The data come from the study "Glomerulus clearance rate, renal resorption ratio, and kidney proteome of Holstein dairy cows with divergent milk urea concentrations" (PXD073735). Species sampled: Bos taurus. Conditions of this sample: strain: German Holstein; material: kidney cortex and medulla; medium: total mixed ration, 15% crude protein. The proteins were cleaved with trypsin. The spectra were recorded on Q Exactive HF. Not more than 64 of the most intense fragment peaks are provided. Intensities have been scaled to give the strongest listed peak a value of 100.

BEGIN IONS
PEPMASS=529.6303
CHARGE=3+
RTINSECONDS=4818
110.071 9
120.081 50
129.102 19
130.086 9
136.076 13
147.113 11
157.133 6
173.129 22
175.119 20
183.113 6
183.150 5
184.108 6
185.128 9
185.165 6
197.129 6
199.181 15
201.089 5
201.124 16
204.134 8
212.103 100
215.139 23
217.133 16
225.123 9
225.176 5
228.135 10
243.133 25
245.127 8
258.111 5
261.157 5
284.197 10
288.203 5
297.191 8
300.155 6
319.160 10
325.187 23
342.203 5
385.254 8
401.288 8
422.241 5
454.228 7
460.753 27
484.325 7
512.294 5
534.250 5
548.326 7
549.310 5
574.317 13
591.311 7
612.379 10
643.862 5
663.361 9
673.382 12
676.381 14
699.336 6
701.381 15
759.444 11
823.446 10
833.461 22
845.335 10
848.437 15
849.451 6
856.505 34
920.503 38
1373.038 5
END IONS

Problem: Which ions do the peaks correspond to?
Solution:
175.12 y1 +R
288.20 y2 +I
385.25 y3 +P
701.38 y6 +GMQ
848.44 y7 +F
185.13 b2 +LA
284.20 b3 +V
157.13 a2
120.08 F immonium

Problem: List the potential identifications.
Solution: LAVVDQLFGMQPIR
Confidence in the match: fairly high
Likely co-fragmented peptide: ELVPNIPFQM(ox)LLR (3+), giving b2 243.13, b3 342.20, y3 401.29, y4 548.33, y5 676.38, y6 823.45, y7 920.50